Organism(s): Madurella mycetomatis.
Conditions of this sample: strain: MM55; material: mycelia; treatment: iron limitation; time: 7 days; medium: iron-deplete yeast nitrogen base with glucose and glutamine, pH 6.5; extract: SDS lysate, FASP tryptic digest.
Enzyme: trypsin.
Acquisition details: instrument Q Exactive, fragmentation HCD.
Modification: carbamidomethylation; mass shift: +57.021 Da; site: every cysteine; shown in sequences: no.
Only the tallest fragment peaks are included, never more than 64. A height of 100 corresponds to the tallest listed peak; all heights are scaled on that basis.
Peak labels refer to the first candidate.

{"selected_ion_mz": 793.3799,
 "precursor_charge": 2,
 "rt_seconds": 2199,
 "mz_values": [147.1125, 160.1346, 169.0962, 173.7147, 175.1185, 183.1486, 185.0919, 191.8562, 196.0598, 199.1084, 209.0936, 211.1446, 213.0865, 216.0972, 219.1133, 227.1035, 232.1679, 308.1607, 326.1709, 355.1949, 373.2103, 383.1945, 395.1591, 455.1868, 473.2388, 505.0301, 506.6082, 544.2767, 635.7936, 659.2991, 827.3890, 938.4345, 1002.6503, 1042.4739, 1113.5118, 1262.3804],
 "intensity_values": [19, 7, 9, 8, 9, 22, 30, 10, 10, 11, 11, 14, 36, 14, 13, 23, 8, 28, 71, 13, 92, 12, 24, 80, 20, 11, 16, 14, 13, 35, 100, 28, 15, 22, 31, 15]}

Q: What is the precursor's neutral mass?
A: 1584.745 Da, which is the difference m/z − 1.00728 multiplied by 2.

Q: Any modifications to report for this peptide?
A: No, none to report.

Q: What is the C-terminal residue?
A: Lysine, i.e. K.

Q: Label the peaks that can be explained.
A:
y1 +K: 147.1125
y3 +PE: 373.2103
y7: 659.2991
y9 +PA: 827.3890
y11 +SQ: 1042.4739
y12 +A: 1113.5118
b2 +DP: 213.0865
b3 +L: 326.1709
b4 +F: 473.2388
b5 +A: 544.2767
y3-18: 355.1949
b3-18: 308.1607
a2: 185.0919
internal PA: 169.0962
internal PL-28: 183.1486
internal PE-28: 199.1084
internal PE-18: 209.0936
internal PL: 211.1446
internal SQ: 216.0972
internal FA: 219.1133
internal PE: 227.1035
internal PAGGGD: 455.1868

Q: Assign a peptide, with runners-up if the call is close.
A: DPLFASQPAGGGDPEK (very high)

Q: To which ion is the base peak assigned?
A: Ion y9 is the peak at m/z 827.3890: the last 9 residues (PAGGGDPEK), charge 1+.

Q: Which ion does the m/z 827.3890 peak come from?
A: m/z 827.3890, ion y9, the last 9 residues (PAGGGDPEK), charge 1+.

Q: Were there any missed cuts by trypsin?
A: Missed sites: 0.

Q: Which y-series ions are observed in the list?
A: y1, y3, y7, y9, y11 and y12.